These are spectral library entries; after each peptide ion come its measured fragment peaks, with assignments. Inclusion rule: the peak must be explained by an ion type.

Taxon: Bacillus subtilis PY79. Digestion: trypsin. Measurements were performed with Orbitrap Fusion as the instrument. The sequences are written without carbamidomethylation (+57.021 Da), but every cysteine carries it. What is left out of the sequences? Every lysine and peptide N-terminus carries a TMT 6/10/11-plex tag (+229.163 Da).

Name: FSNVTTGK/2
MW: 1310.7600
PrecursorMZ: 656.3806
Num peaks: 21
230.171 501 whole tag
349.245 77 a1
376.277 80 y1
377.240 118 b1
433.298 101 y2
436.277 21 a2
464.272 84 b2
534.347 103 y3
550.320 42 a3
578.316 212 b3
635.395 171 y4
647.877 18 parent-NH3++
649.389 95 a4
677.384 107 b4
734.462 58 y5
778.431 94 b5
848.507 45 y6
879.480 46 b6
935.538 120 y7
936.510 25 b7
1311.770 999 parent
Estimated confidence: probable, 90%

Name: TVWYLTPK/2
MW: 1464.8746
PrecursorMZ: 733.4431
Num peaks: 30
136.076 33 imm(Y)
159.092 49 imm(W)
230.171 759 whole tag
286.156 63 int. VW
303.224 157 a1
322.156 54 int. WY-CO
331.219 509 b1
350.151 47 int. WY
358.266 26 y1-H2O
376.277 242 y1
402.293 165 a2
412.278 62 b2-H2O
430.288 479 b2
449.220 27 int. VWY
473.330 999 y2
556.368 42 y3-H2O
574.378 244 y3
588.373 139 a3
616.368 427 b3
687.462 105 y4
751.436 161 a4
779.431 484 b4
850.526 139 y5
864.520 36 a5
892.516 294 b5
965.568 55 a6
975.553 61 b6-H2O
993.563 139 b6
1036.605 95 y6
1135.677 29 y7
Estimated confidence: confident, 99%